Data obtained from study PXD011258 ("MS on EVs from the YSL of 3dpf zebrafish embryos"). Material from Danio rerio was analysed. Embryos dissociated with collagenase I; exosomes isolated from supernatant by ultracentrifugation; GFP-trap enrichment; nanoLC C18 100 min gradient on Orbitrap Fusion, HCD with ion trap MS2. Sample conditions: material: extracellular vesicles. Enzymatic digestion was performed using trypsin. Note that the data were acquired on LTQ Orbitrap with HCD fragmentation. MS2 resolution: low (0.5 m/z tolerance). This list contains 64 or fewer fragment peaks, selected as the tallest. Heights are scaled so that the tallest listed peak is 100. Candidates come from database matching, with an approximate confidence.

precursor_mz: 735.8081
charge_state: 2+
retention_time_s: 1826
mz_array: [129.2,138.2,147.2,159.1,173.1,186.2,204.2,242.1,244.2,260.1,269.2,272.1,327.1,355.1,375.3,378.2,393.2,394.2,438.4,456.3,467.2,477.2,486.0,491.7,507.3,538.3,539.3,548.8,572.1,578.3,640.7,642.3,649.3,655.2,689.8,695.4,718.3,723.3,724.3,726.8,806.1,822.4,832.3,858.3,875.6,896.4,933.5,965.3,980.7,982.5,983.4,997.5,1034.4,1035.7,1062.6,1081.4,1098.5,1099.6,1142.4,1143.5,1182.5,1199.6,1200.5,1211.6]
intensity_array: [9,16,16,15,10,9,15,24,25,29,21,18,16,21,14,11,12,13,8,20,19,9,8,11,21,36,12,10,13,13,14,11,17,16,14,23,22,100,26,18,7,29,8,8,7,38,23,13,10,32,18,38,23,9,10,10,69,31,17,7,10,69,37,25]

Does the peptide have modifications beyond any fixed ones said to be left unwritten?
Yes, it is modified: carbamidomethylation on C5 and carbamidomethylation on C6.

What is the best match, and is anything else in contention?
1. DGVGC(+57.02)C(+57.02)VGQYNNK | very high, 99%

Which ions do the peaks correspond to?
147.2 (y1), 375.3 (y3), 538.3 (y4), 723.3 (y6), 822.4 (y7), 982.5 (y8), 1142.4 (y9), 1199.6 (y10), 173.1 (b2), 272.1 (b3), 649.3 (b6), 933.5 (b9), 129.2 (y1-18), 244.2 (a3 or y2-17), 726.8 (parent-18^2+), 539.3 (y4 isotope), 724.3 (y6 isotope), 983.4 (y8 isotope), 1143.5 (y9 isotope), 1200.5 (y10 isotope)

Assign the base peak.
At m/z 723.3: y6, corresponding to the last 6 residues (GQYNNK), charge 1+.